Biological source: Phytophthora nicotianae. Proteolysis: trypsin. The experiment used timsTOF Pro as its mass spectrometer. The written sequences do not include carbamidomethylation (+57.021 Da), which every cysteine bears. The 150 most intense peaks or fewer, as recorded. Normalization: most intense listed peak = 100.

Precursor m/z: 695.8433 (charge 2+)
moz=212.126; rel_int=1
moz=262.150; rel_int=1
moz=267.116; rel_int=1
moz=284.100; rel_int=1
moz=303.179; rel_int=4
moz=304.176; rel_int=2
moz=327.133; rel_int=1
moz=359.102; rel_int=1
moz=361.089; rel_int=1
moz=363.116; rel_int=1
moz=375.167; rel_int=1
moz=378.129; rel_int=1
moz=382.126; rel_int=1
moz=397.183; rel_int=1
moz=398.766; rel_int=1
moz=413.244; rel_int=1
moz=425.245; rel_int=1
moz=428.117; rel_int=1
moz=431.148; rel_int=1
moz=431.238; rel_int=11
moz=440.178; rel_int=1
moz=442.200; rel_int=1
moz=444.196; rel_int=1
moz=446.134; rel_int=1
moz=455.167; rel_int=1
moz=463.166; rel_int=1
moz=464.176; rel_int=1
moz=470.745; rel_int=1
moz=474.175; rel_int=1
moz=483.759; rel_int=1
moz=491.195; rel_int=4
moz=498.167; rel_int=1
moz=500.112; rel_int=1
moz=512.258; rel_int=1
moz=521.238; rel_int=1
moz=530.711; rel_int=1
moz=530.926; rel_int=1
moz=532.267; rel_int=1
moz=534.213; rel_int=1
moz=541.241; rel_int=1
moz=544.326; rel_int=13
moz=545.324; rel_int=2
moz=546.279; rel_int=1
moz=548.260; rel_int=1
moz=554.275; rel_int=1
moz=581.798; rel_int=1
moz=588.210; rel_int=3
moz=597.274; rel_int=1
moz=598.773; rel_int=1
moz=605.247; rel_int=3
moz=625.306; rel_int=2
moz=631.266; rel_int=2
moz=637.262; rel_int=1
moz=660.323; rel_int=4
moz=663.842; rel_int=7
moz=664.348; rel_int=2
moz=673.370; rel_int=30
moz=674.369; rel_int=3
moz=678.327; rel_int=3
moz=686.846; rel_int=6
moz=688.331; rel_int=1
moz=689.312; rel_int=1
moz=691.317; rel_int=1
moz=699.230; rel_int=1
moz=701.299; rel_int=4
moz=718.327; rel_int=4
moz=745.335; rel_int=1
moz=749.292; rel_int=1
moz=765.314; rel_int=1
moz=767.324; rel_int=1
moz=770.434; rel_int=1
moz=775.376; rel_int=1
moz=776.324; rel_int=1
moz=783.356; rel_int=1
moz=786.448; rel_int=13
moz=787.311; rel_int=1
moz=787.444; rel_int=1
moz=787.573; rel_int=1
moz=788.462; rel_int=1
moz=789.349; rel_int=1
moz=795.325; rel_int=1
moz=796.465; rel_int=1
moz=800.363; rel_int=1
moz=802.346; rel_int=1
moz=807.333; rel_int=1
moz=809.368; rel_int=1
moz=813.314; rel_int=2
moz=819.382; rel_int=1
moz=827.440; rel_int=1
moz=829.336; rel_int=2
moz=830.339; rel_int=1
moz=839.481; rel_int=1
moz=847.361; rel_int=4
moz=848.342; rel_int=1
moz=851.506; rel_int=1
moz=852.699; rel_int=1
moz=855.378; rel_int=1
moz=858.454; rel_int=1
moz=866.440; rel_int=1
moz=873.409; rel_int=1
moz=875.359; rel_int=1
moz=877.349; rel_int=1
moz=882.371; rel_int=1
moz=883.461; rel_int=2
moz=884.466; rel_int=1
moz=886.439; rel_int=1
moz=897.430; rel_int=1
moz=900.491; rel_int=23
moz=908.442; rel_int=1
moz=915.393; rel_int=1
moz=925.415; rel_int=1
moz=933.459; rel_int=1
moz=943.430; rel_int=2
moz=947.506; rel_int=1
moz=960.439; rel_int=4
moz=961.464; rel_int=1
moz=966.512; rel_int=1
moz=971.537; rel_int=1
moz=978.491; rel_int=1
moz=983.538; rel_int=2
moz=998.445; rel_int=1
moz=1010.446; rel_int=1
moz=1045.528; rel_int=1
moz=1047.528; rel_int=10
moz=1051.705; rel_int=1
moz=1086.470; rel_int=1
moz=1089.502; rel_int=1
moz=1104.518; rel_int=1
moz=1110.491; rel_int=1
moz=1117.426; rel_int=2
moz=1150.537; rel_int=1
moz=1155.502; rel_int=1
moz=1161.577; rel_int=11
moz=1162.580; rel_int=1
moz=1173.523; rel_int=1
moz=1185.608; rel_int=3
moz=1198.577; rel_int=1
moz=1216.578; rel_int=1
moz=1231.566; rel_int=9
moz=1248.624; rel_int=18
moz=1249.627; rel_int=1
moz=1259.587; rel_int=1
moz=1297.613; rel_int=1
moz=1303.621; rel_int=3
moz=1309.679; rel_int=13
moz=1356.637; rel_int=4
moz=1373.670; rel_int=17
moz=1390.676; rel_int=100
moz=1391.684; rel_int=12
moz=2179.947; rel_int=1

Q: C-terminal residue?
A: Arginine (R).

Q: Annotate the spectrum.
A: 303.179 y2 +QR, 431.238 y3 +Q, 544.326 y4 +I, 673.370 y5 +E, 786.448 y6 +L, 900.491 y7 +N, 1047.528 y8 +M[+15.9949], 1161.577 y9 +N, 1248.624 y10 +S, 660.323 y11^2+ +A, 491.195 b5, 605.247 b6 +N, 718.327 b7 +L, 847.361 b8 +E, 960.439 b9 +I, 1216.578 b11 +QQ, 883.461 y7-NH3, 983.538 y8-CH4SO, 1231.566 y10-NH3, 327.133 b4-NH3, 474.175 b5-NH3, 541.241 b6-CH4SO, 588.210 b6-NH3, 701.299 b7-NH3, 943.430 b9-NH3, 1198.577 b11-H2O, 663.842 p-CH4SO^2+, 686.846 p-H2O^2+, 1390.676 p, 463.166 int(SNM[+15.9949]N), 664.348 p-CH4SO^2+ M+1, 674.369 y5 M+1, 884.466 y7-NH3 M+1, 1162.580 y9 M+1, 1249.627 y10 M+1, 1391.684 p M+1

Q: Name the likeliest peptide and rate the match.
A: AASNM[+15.9949]NLEIQQR
Confidence: 99%
Could also be: -

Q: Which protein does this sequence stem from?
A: AP-2 complex subunit alpha (AM588_10003285, W2JM12), residues 593 to 604; number of other genes with the same peptide: 1.

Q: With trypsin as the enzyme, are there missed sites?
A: It has none.